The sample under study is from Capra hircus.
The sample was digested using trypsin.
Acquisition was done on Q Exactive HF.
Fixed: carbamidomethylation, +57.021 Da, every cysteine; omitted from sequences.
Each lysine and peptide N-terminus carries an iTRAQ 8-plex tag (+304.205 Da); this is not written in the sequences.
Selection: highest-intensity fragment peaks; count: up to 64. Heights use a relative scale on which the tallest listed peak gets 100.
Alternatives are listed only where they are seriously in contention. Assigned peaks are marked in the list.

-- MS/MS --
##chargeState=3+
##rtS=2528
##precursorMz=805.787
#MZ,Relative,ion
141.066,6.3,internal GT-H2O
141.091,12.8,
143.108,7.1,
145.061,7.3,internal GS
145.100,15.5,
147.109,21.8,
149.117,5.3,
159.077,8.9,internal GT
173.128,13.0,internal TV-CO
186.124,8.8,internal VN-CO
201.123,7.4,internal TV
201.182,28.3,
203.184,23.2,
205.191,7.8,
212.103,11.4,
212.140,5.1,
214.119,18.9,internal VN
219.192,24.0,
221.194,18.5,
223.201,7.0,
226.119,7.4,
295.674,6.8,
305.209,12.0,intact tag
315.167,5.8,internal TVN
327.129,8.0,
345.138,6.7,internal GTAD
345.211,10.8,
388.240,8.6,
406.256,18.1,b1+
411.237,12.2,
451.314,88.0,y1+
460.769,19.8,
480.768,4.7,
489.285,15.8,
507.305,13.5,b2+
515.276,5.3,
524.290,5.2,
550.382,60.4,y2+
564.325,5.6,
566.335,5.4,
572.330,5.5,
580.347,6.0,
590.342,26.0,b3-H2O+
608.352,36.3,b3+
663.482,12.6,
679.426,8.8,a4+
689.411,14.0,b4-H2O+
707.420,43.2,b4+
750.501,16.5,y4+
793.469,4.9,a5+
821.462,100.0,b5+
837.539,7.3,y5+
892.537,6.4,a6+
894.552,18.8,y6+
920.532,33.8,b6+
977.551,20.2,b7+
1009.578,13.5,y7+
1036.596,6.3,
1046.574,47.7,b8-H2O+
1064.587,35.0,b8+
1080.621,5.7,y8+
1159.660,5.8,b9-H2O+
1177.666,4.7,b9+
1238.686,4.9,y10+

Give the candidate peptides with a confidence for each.
* TTTVNVGSIGTADGSSLVK - 0.99

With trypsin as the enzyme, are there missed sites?
Count: 0.

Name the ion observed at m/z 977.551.
Identity of m/z 977.551: b7+ - the first 7 residues (TTTVNVG), charge 1+.

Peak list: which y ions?
y1, y2, y4, y5, y6, y7, y8 and y10.